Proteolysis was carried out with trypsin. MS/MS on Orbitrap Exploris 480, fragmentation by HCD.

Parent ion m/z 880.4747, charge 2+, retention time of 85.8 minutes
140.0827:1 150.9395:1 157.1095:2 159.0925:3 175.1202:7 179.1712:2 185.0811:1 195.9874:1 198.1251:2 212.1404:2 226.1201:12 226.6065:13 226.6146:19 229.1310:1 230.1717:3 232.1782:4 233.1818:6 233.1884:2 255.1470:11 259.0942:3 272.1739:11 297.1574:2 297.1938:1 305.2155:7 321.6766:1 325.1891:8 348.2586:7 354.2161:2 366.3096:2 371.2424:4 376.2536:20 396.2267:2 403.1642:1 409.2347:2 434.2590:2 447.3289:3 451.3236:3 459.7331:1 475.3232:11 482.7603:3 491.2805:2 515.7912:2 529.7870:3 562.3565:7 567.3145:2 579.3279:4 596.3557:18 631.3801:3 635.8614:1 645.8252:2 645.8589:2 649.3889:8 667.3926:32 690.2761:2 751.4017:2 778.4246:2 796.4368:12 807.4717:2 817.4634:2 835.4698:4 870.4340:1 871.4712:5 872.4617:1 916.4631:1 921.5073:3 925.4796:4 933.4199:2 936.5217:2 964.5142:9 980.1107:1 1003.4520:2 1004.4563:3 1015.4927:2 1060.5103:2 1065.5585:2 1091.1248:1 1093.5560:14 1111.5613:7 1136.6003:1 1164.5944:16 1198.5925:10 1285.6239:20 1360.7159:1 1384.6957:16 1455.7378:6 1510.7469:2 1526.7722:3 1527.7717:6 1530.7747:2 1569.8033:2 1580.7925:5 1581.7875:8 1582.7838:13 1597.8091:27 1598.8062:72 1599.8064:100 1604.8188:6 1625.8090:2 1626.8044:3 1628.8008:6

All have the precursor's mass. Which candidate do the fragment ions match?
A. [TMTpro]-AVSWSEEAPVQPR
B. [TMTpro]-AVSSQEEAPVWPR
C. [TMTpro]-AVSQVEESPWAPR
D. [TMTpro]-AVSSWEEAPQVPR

D ([TMTpro]-AVSSWEEAPQVPR).

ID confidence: 99%
Labelled peaks: {"157.1095": "y1-H2O", "159.0925": "Imm-W", "175.1202": "y1", "255.1470": "y2-NH3", "272.1739": "y2", "297.1574": "APQ internal", "305.2155": "whole tag", "325.1891": "PQV internal", "348.2586": "a1", "354.2161": "y3-NH3", "371.2424": "y3", "376.2536": "b1", "396.2267": "APQV internal", "403.1642": "SWE internal", "447.3289": "a2", "475.3232": "b2", "562.3565": "b3", "579.3279": "y5-NH3", "596.3557": "y5", "631.3801": "b4-H2O", "649.3889": "b4", "667.3926": "y6", "778.4246": "y7-H2O", "796.4368": "y7", "807.4717": "a5", "817.4634": "b5-H2O", "835.4698": "b5", "871.4712": "prec-H2O++", "925.4796": "y8", "936.5217": "a6", "964.5142": "b6", "1065.5585": "a7", "1093.5560": "b7", "1111.5613": "y9", "1136.6003": "a8", "1164.5944": "b8", "1198.5925": "y10", "1285.6239": "y11", "1384.6957": "y12"}